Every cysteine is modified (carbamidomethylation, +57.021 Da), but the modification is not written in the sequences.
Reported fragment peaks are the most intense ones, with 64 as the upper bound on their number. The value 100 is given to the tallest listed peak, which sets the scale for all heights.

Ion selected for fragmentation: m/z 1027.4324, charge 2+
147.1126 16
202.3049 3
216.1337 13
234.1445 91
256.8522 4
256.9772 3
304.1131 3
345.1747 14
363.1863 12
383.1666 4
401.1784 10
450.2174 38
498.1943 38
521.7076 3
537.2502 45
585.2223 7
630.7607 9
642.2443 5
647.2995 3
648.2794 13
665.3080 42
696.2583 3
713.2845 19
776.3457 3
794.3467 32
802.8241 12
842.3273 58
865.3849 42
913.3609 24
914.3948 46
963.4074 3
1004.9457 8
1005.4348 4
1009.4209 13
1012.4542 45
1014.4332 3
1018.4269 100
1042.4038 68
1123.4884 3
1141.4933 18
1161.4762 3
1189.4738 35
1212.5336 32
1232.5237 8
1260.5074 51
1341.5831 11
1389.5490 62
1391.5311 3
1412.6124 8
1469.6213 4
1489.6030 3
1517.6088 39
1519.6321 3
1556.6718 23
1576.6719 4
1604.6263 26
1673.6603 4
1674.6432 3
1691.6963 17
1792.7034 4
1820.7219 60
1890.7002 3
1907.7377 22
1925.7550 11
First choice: (pyro)-QDRDSGAEAEFAEQSSESK (very strong, 99%)
Modifications: cyclisation to pyroglutamate on the N-terminus
Chemical formula: C82H124N24O38
Error: -0.3 ppm
Intensity explained: 92%
Cleavages seen: 17 of 18
Precursor neutral mass: 2052.850 Da
What each peak is:
y1 147.1126
y2-H2O 216.1337
y2 234.1445
int. SSE 304.1131
y3-H2O 345.1747
y3 363.1863
b3 383.1666
y4 450.2174
b4 498.1943
b10^2 521.7076
y5 537.2502
b5 585.2223
b12^2 630.7607
b6 642.2443
y6-H2O 647.2995
y6-NH3 648.2794
y6 665.3080
b7-NH3 696.2583
b7 713.2845
y7-H2O 776.3457
y7 794.3467
b15^2 802.8241
b8 842.3273
y8 865.3849
b9 913.3609
y17^2 914.3948
y18-NH3^2 963.4074
y9 1012.4542
precursor-H2O^2 1018.4269
b10 1042.4038
y10-H2O 1123.4884
y10 1141.4933
a11 1161.4762
b11 1189.4738
y11 1212.5336
b12 1260.5074
y12 1341.5831
b13 1389.5490
y13 1412.6124
y14 1469.6213
b14 1517.6088
y15 1556.6718
b15 1604.6263
b16-H2O 1673.6603
b16-NH3 1674.6432
b17 1820.7219
b18-NH3 1890.7002
b18 1907.7377

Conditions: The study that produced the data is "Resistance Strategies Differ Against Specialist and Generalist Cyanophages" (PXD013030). Sample conditions: organism: Synechococcus; treatment: uninfected. Proteins were proteolysed with trypsin. MS/MS on Q Exactive, fragmentation by HCD.